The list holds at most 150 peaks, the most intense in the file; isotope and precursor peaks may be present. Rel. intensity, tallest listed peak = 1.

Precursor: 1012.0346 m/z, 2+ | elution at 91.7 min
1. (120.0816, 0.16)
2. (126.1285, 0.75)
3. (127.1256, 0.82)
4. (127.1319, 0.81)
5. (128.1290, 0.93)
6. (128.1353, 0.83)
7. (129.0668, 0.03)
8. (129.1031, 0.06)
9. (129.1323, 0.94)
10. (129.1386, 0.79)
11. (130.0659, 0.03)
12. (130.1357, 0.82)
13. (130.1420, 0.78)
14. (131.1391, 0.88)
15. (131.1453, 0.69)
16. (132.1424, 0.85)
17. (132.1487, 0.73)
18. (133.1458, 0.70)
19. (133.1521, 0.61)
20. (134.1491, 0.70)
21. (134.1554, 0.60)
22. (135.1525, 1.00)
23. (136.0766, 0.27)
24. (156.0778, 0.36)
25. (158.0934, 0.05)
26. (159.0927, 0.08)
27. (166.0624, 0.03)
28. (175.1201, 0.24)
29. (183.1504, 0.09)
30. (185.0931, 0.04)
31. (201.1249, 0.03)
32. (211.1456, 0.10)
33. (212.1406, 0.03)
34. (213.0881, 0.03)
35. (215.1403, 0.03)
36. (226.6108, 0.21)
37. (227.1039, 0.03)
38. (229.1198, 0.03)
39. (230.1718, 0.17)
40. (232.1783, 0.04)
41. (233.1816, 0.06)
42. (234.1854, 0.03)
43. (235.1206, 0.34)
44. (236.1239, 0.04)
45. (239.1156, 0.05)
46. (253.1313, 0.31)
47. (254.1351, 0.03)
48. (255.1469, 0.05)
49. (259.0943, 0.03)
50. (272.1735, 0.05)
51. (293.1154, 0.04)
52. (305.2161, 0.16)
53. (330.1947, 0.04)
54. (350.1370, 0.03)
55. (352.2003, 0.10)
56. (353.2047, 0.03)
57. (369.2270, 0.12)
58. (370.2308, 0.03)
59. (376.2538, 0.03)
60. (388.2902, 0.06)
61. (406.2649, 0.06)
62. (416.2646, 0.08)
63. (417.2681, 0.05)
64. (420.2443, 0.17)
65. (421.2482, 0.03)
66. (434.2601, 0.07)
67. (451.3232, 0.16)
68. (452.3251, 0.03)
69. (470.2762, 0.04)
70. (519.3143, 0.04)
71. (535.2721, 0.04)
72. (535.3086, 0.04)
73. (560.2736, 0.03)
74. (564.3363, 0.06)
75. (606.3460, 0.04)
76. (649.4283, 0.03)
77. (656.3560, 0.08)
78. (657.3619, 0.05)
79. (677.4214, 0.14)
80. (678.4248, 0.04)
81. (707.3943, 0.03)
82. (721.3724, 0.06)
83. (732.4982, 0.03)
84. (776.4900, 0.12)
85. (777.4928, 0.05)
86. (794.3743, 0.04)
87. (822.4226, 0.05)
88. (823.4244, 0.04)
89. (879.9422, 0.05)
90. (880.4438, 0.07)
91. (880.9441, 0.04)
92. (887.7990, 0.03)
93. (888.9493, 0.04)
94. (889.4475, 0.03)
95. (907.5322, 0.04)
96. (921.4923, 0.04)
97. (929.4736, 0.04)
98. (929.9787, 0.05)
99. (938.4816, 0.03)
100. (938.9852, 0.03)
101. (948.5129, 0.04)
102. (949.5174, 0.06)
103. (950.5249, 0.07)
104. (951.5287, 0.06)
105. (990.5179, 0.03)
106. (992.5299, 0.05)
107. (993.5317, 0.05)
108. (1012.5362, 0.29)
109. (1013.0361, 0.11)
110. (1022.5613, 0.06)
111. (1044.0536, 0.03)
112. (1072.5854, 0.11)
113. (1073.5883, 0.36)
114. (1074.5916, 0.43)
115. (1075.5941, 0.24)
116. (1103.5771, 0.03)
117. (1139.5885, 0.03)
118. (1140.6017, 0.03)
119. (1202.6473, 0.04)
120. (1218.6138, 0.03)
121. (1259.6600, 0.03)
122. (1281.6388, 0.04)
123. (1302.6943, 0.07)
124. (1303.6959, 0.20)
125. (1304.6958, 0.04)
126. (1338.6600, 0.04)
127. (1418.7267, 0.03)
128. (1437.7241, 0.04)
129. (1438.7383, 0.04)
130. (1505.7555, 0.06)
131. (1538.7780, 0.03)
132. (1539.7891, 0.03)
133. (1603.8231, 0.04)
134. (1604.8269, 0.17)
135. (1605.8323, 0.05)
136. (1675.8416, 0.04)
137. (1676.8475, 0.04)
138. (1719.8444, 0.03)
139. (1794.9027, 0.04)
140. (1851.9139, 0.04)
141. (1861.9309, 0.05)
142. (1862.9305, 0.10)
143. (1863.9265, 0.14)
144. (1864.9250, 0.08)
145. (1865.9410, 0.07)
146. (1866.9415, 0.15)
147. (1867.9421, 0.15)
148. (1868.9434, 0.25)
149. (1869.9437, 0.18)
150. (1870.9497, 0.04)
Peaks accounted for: 175.1201 y1+ +R, 272.1735 y2+ +P, 369.2270 y3+ +P, 470.2762 y4+ +T, 656.3560 y5+ +W, 1302.6943 y11+, 1603.8231 y14+ +VSD, 420.2443 b1+ +(tmtpro)-D, 519.3143 b2+ +V, 606.3460 b3+ +S, 721.3724 b4+ +D, 822.4226 b5+ +T, 921.4923 b6+ +V, 992.5299 b7+ +A, 1139.5885 b8+ +F, 158.0934 y1-NH3+, 255.1469 y2-NH3+, 352.2003 y3-NH3+, 120.0816 Imm-F, 159.0927 Imm-W, 305.2161 intact tag, 126.1285 reporter ion, 127.1256 reporter ion, 127.1319 reporter ion, 128.1290 reporter ion, 128.1353 reporter ion, 129.1323 reporter ion, 129.1386 reporter ion, 130.1357 reporter ion, 130.1420 reporter ion, 131.1391 reporter ion, 131.1453 reporter ion, 132.1424 reporter ion, 132.1487 reporter ion, 133.1458 reporter ion, 133.1521 reporter ion, 134.1491 reporter ion, 134.1554 reporter ion, 135.1525 reporter ion, 353.2047 y3-NH3+ M+1, 370.2308 y3+ M+1, 421.2482 b1+ M+1, 657.3619 y5+ M+1, 823.4244 b5+ M+1, 993.5317 b7+ M+1, 1140.6017 b8+ M+1
Assignment: (tmtpro)-DVSDTVAFVEWTPPR, probability 99%
Mods: a TMTpro tag on the N-terminus | Molecular formula: C86[13C]7H140N20[15N]2O28 | Bond coverage: 13 of 14 | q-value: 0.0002 | Observed mass: 2022.055 Da | Stretches of unproven order: V9-E10

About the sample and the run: The biological source of the sample is Mus musculus. The peptides result from digestion with trypsin. Recorded with HCD fragmentation (instrument: Orbitrap Exploris 480).